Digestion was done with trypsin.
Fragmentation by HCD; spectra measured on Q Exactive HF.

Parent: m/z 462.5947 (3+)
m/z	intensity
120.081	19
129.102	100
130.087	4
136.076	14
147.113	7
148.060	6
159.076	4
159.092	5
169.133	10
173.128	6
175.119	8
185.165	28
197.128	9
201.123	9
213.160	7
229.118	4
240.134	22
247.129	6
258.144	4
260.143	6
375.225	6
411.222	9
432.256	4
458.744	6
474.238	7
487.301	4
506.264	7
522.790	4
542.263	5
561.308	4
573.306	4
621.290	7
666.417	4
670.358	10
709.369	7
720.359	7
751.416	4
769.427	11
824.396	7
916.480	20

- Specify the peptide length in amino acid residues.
  12 residues.

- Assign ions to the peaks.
  y1 +E 148.060, y2 +V 247.129, y3 +K 375.225, y4 +M 506.264, y5 +D 621.290, y6 +V 720.359, y8 +PV 916.480, y8²⁺ 458.744, y9²⁺ +K 522.790, b2 +IV 213.160, b6 666.417, y2-H2O 229.118, a2 185.165, PVVD internal 411.222, VDMK internal 474.238, PVVDM internal 542.263, PVVDMK internal 670.358

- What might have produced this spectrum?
  IVEKPVVDMKVE (prob. 0.99)

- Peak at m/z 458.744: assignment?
  That peak, m/z 458.744, is y8²⁺: the last 8 residues (PVVDMKVE), charge 2+.

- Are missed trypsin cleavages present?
  1 (after K10).

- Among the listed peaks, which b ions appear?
  b2 and b6.

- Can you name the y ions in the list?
  y1, y2, y3, y4, y5, y6, y8 and y9.